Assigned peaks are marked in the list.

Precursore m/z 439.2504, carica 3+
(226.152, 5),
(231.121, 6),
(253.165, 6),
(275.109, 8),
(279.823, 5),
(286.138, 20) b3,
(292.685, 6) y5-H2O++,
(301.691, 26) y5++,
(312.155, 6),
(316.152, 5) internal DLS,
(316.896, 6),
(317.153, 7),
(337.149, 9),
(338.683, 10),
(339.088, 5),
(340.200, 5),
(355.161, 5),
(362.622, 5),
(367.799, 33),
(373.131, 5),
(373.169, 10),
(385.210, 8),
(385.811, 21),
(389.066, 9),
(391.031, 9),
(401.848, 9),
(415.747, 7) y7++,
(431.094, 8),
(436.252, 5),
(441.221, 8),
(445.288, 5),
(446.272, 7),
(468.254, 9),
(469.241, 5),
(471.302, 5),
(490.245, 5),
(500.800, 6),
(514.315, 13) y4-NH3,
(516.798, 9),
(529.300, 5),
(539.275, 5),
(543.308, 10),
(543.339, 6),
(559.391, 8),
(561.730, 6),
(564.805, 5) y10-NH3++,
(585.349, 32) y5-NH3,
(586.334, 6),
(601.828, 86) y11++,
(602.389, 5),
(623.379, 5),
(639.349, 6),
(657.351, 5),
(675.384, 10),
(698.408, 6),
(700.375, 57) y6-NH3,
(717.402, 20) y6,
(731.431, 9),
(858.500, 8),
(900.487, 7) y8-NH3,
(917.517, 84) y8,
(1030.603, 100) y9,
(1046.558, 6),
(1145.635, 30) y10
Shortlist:
* IGDLSLDASLRR 99%
Modifications: none
Calculated mass: 1314.7256 Da
Explained intensity: 57%
Backbone bonds with an ion: 7 of 11
Species: Caulobacter vibrioides
Observed mass: 1314.729 Da
Residues the ladder does not order: A8-R12

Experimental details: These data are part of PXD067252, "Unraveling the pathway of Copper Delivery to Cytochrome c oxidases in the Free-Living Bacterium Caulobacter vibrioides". The analysed material came from Caulobacter vibrioides NA1000. Recorded for this sample: strain: NA1000; material: whole cells. Enzyme used for proteolysis: trypsin. Data were collected on timsTOF Pro.